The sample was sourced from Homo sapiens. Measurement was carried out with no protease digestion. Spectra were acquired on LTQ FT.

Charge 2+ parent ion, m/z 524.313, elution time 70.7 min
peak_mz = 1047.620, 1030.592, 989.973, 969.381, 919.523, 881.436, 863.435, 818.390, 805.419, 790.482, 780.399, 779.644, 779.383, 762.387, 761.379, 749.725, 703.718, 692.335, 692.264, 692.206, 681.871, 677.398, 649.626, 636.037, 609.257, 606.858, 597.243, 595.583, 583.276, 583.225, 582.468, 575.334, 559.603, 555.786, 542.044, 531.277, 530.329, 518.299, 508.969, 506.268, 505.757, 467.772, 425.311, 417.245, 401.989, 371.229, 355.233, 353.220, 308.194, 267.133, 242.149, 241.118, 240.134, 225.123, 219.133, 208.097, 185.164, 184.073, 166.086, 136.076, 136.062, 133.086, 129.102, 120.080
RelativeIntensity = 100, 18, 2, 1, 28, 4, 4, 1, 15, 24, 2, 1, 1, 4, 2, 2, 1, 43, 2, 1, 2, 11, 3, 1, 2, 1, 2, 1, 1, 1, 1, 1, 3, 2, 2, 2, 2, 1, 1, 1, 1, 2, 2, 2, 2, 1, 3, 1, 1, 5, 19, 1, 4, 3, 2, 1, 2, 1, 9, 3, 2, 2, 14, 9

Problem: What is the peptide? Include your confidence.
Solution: KEIFLREL (99%)

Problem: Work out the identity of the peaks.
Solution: 120.080 -> immonium F | 240.134 -> b2-H2O | 241.118 -> b2-NH3 | 353.220 -> b3-H2O | 371.229 -> b3 | 417.245 -> y3 | 518.299 -> b4 | 530.329 -> y4 | 677.398 -> y5 | 790.482 -> y6 | 919.523 -> y7 | 1047.620 -> precursor

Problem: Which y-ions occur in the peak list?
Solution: y3, y4, y5, y6 and y7.

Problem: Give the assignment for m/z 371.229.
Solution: m/z 371.229 is identified as b3, representing the first 3 residues (KEI), charge 1+.